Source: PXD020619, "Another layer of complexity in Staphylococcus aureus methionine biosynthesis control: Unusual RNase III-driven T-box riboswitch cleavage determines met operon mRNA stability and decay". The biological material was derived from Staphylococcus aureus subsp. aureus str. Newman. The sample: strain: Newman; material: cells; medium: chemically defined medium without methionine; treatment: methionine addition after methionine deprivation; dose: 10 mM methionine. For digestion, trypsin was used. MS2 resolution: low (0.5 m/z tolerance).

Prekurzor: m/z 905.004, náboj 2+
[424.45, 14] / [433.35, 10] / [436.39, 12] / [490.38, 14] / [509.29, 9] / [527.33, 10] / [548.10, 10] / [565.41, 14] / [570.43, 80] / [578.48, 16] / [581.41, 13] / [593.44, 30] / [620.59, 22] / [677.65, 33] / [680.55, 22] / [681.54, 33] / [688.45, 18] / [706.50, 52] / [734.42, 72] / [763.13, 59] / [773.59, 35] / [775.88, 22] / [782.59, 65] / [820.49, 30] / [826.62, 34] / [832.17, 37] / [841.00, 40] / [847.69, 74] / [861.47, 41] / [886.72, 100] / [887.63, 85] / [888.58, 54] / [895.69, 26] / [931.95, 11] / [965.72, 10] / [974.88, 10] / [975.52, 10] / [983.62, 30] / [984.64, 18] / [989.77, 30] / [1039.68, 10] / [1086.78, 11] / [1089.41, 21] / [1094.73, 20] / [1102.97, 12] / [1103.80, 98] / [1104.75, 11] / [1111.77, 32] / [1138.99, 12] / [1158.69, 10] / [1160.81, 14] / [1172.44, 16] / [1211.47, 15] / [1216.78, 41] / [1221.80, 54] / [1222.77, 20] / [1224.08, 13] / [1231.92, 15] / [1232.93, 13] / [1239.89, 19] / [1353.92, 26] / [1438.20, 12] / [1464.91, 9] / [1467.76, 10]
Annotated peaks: 1103.80 (y_9), 570.43 (y_5), 847.69 (y_14++), 734.42 (y_12++), 782.59 (b_13++), 706.50 (b_6), 1216.78 (y_10), 832.17 (b_14++), 826.62 (y_7), 681.54 (y_6-NH3), 677.65 (y_11++), 1111.77 (b_9), 983.62 (b_8), 820.49 (b_7), 989.77 (y_8), 593.44 (b_5), 1353.92 (y_11), 620.59 (b_10++), 680.55 (y_6-H2O), 1094.73 (b_9-NH3), 1239.89 (b_10), 984.64 (b_8 iso1), 688.45 (b_6-H2O), 565.41 (a_5), 1104.75 (y_9 iso1), 1464.91 (b_12)
Best candidate: DIINHLNYKQPQVVK (99%)
Modifications: none; Chemical formula: C82H133N23O23; Theoretical neutral mass: 1807.9945 Da; From protein: Transcriptional regulator SarA (sarA, A6QES8); Protein positions: 55-69